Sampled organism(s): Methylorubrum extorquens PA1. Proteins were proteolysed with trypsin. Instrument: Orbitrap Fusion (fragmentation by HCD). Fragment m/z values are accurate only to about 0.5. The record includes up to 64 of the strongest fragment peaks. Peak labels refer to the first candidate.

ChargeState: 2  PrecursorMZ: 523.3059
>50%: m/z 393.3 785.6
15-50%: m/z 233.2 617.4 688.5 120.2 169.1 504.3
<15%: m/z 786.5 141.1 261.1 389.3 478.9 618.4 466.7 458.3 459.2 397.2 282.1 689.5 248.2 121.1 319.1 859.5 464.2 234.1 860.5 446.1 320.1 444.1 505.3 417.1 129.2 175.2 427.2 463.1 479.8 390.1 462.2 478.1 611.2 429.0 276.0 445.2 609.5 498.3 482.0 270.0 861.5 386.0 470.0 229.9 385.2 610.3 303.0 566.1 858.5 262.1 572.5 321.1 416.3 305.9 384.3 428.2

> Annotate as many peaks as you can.
175.2 = y(1), 389.3 = y(3), 504.3 = y(4), 617.4 = y(5), 688.5 = y(6), 785.6 = y(7), 393.3 = y(7) 2+, 261.1 = b(2), 233.2 = a(2), 120.2 = imm F, 390.1 = y(3) iso1, 505.3 = y(4) iso1, 618.4 = y(5) iso1, 689.5 = y(6) iso1, 786.5 = y(7) iso1

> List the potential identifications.
IFPAIDITR (confidence 99%)

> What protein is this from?
Transcription termination factor Rho (rho, A0A2N9AUW6), residues 423 to 431.

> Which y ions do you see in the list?
y1, y3, y4, y5, y6 and y7.